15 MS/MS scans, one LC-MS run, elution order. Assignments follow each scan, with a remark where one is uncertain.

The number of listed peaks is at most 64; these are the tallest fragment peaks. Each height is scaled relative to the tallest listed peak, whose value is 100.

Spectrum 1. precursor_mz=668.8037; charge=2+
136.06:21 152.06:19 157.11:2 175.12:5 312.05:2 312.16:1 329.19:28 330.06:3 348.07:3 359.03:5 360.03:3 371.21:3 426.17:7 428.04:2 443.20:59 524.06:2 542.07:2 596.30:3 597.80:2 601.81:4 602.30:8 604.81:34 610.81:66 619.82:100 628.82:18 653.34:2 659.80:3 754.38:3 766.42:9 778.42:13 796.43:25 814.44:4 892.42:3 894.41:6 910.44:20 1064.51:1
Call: RGNDPLTSS(+79.97)PGR, probability 75% or RGNDPLTS(+79.97)SPGR, probability 10%
The site of the modification is ambiguous.
Peak annotations for the leading candidate: y1 175.12, y3 329.19, y8 894.41, b4 443.20, b6 653.34, b7 754.38, y1-H2O 157.11, y3-NH3 312.16, y8-H3PO4 796.43, b4-NH3 426.17, b9-H3PO4 910.44, b11-H3PO4 1064.51, precursor-H3PO4^2 619.82, precursor-H2O^2 659.80

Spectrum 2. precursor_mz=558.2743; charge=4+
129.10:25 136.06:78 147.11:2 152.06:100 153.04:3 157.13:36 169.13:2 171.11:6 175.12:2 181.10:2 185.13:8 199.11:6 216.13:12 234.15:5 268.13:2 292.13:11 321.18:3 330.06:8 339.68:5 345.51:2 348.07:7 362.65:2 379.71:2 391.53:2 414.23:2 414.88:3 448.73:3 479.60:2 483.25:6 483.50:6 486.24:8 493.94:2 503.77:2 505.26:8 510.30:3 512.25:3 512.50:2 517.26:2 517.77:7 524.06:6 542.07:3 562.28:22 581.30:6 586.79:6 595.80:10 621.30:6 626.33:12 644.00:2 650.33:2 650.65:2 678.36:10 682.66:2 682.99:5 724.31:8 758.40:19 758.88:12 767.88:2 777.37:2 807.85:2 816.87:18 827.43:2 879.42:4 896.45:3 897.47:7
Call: ALPTSKPEGSLHSS(+79.97)PVGPSSSK, probability 65% or ALPTSKPEGSLHS(+79.97)SPVGPSSSK, probability 15% or ALPTSKPEGS(+79.97)LHSSPVGPSSSK, probability 10%
The site of the modification is ambiguous.
Peak annotations for the leading candidate: y1 147.11, y2 234.15, y3 321.18, y5 505.26, y6 562.28, y8 758.40, y8^2 379.71, y16^2 816.87, y20^3 682.66, y20^4 512.25, b2 185.13, y1-H2O 129.10, y2-H2O 216.13, y9-H3PO4 827.43, y13-H3PO4^2 626.33, y16-H3PO4^2 767.88, y16-H2O^2 807.85, a2 157.13, internal-PTSK 414.23, internal-PEGSLH 621.30, y20^4 iso1 512.50

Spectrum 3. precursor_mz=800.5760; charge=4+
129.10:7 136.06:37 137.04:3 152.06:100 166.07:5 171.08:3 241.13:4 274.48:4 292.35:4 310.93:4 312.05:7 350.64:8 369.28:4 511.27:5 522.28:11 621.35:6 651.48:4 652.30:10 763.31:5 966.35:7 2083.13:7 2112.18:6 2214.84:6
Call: not identified

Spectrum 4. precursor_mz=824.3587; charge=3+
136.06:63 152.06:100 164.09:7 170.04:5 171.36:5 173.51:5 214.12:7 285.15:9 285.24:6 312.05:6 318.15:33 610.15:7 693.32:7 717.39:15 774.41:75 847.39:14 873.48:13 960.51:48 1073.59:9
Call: none found

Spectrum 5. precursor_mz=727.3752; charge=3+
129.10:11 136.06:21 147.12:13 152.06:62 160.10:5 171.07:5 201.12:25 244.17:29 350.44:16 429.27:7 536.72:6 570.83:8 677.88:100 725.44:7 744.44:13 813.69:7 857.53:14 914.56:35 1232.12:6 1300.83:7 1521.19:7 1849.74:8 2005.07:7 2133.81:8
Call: KPRPPPALGPEETSAS(+79.97)AGLPK, probability 35% or KPRPPPALGPEETS(+79.97)ASAGLPK, probability 35% or KPRPPPALGPEET(+79.97)SASAGLPK, probability 20%
The site of the modification is ambiguous.
Peak annotations for the leading candidate: y2 244.17, b7 744.44, b8 857.53, b8^2 429.27, b9 914.56, b11^2 570.83, y1-H2O 129.10

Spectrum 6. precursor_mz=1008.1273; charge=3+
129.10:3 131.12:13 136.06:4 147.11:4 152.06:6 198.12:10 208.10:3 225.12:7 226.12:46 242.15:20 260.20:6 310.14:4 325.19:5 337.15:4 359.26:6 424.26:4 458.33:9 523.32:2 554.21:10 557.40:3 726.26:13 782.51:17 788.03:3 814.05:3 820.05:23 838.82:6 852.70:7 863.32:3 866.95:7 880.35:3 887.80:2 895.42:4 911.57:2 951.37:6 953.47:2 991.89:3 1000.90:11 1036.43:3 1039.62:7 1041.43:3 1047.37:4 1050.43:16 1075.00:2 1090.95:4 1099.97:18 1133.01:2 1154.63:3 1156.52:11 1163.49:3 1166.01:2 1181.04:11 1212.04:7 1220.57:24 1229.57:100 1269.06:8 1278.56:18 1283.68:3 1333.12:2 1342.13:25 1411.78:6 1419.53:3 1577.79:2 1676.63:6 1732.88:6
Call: IQPQPPDEDGDHS(+79.97)DKEDEQPQVVVLK, probability 99%
Peak annotations: y1 147.11, y2 260.20, y3 359.26, y4 458.33, y5 557.40, y7 782.51, y9 1039.62, y10 1154.63, y11 1283.68, y12 1411.78, y22^2 1278.56, b2 242.15, y1-H2O 129.10, y15-H3PO4 1732.88, y15-H3PO4^2 866.95, y19-H3PO4^2 1075.00, y21-H3PO4^2 1181.04, y22-H3PO4^2 1229.57, y24-H3PO4^2 1342.13, b2-NH3 225.12, internal-QP-CO 198.12, internal-QP 226.12, internal-PPD 310.14, internal-PQV 325.19, internal-PQVV 424.26, internal-PQVVV 523.32, internal-PPDED 554.21

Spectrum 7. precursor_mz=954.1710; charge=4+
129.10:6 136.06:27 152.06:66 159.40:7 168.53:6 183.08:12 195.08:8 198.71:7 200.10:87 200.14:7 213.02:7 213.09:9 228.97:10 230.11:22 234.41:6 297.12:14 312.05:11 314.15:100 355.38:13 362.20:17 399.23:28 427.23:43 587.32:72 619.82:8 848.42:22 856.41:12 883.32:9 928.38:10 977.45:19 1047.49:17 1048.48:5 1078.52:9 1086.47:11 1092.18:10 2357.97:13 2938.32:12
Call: AQNLPDSS(+79.97)PTQNYISMHSSQNVQTQESSSPQSQK, probability 25% or AQNLPDSSPTQNYIS(+79.97)MHSSQNVQTQESSSPQSQK, probability 5% or AQNLPDS(+79.97)SPTQNYISMHSSQNVQTQESSSPQSQK, probability 5%
The site of the modification is ambiguous.
Peak annotations for the leading candidate: y3 362.20, y5 587.32, y8 848.42, y9 977.45, b2 200.10, b3 314.15, b4 427.23, y1-H2O 129.10, b2-NH3 183.08, b3-NH3 297.12, a4 399.23, internal-PD 213.09, internal-TQ 230.11

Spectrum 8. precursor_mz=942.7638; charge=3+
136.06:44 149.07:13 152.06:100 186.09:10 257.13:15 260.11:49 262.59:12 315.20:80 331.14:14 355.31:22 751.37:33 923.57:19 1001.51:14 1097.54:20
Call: MQAGQISVQSSEPS(+79.97)S(+79.97)PEPGKVNIPAK, probability 15% or MQAGQISVQSS(+79.97)EPSS(+79.97)PEPGKVNIPAK, probability 10% or MQAGQIS(+79.97)VQSSEPSS(+79.97)PEPGKVNIPAK, probability 10% or MQAGQISVQS(+79.97)SEPSS(+79.97)PEPGKVNIPAK, probability 10%
The site of the modification is ambiguous.
Peak annotations for the leading candidate: y3 315.20, y9 923.57, b2 260.11, b3 331.14, internal-QAG 257.13

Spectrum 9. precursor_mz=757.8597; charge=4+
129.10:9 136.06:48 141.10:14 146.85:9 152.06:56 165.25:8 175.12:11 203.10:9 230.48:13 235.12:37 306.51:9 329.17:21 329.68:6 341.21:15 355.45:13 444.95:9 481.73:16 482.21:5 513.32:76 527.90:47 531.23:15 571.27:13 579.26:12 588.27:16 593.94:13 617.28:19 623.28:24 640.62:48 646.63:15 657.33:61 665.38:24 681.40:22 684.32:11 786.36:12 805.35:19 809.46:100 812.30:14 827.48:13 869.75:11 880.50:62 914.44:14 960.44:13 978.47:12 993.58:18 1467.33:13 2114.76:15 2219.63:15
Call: HPPEQTNGVHT(+79.97)PPHVASALAGAVS(+79.97)PGALR, probability 85%
Peak annotations: y1 175.12, y5 513.32, y10 978.47, b2 235.12, b9 960.44, b14^2 805.35, b16^3 593.94, b18^3 646.63, b19^3 684.32, y7-H3PO4 681.40, y7-H3PO4^2 341.21, y9-H3PO4 809.46, y10-H3PO4 880.50, y11-H3PO4 993.58, b5-H2O 571.27, b7-H2O 786.36

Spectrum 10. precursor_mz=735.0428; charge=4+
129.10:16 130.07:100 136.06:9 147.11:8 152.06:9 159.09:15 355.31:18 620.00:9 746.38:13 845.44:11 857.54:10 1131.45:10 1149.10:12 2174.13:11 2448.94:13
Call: KNTFTAWS(+79.97)DEES(+79.97)DYEIDDRDVNK, probability 10% or KNTFTAWS(+79.97)DEESDY(+79.97)EIDDRDVNK, probability 10% or KNT(+79.97)FTAWSDEES(+79.97)DYEIDDRDVNK, probability 10% or KNT(+79.97)FTAWSDEESDY(+79.97)EIDDRDVNK, probability 5%
The site of the modification is ambiguous.
Peak annotations for the leading candidate: y1 147.11, y6 746.38, b9 1131.45, y1-H2O 129.10, imm W 159.09

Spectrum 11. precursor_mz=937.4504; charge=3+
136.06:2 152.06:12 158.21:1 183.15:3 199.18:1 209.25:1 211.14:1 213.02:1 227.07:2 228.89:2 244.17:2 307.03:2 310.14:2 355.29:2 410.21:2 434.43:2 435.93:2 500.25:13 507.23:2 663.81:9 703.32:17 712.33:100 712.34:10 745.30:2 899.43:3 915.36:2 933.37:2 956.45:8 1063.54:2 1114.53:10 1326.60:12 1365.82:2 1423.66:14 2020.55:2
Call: LIPSVGS(+79.97)PASSTPLPPDGTGPNSTPNNR, probability 25% or LIPSVGSPASST(+79.97)PLPPDGTGPNSTPNNR, probability 15% or LIPSVGSPASS(+79.97)TPLPPDGTGPNSTPNNR, probability 5% or LIPS(+79.97)VGSPASSTPLPPDGTGPNSTPNNR, probability 5%
The site of the modification is ambiguous.
Peak annotations for the leading candidate: y4 500.25, y8 899.43, y9 956.45, y11 1114.53, y13 1326.60, y13^2 663.81, y14 1423.66, y14^2 712.33, y14-H2O^2 703.32, a2 199.18, internal-IP-CO 183.15, internal-IP 211.14, internal-PPD 310.14

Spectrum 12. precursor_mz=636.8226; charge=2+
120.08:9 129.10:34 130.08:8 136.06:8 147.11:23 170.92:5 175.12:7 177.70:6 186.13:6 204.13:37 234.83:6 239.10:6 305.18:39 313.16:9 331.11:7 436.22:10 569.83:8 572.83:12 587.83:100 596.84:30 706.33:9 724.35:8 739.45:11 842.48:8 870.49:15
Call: RSS(+79.97)LLSLMTGK, probability 55% or RS(+79.97)SLLSLMTGK, probability 40%
The site of the modification is ambiguous.
Peak annotations for the leading candidate: y1 147.11, y2 204.13, y3 305.18, y4 436.22, y1-H2O 129.10, y1-NH3 130.08, y2-H2O 186.13, b3-H3PO4 313.16, b6-H2O 706.33, b7-H3PO4 739.45, b8-H3PO4 870.49, precursor-H3PO4^2 587.83

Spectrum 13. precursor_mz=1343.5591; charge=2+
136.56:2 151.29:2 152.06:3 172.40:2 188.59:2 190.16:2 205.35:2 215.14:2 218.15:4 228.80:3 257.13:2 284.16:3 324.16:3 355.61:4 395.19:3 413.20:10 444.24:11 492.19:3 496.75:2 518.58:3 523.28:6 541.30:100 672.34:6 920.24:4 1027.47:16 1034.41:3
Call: TLSVAAAFNEDEDS(+79.97)EPEEMPPEAK, probability 45% or TLS(+79.97)VAAAFNEDEDSEPEEMPPEAK, probability 40%
The site of the modification is ambiguous.
Peak annotations for the leading candidate: y2 218.15, y4 444.24, y5 541.30, y6 672.34, y9 1027.47, b2 215.14, y5-H2O 523.28, b3-H2O 284.16, internal-PPE 324.16, internal-PPEA 395.19

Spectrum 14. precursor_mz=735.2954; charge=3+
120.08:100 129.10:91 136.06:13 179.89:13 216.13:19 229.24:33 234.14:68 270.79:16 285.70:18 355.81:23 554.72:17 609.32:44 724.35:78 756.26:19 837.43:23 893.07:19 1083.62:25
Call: KS(+79.97)PVFS(+79.97)DEDSDLDFDISK, probability 20% or KS(+79.97)PVFSDEDS(+79.97)DLDFDISK, probability 20% or KSPVFS(+79.97)DEDS(+79.97)DLDFDISK, probability 15%
The site of the modification is ambiguous.
Peak annotations for the leading candidate: y2 234.14, y5 609.32, y6 724.35, y7 837.43, y1-H2O 129.10, y2-H2O 216.13, imm F 120.08

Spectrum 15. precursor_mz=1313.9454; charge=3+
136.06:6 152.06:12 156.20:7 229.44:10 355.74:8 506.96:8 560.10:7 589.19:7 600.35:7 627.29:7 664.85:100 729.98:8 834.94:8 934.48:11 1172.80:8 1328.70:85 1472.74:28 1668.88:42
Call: ALASIYS(+79.97)PDHTNNSFSSNPSTPVGSPPSLSAGTAVWSR, probability 25% or ALAS(+79.97)IYSPDHTNNSFSSNPSTPVGSPPSLSAGTAVWSR, probability 5% or ALASIYSPDHTNNSFSS(+79.97)NPSTPVGSPPSLSAGTAVWSR, probability 5% or ALASIYSPDHTNNS(+79.97)FSSNPSTPVGSPPSLSAGTAVWSR, probability 5%
The site of the modification is ambiguous.
Peak annotations for the leading candidate: y9 934.48, y13 1328.70, y13^2 664.85, y15 1472.74, y17 1668.88, y17^2 834.94

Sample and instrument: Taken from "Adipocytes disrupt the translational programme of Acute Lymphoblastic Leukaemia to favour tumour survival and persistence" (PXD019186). The sample is from Homo sapiens. Sample details: strain: Nalm-6; material: leukaemia cells isolated from co-culture; health: acute lymphoblastic leukaemia; medium: RPMI 1640 with 10% FBS; extract: phosphopeptides (TiO2 enrichment). Proteins were cut into peptides with trypsin. For these measurements the instrument was Q Exactive.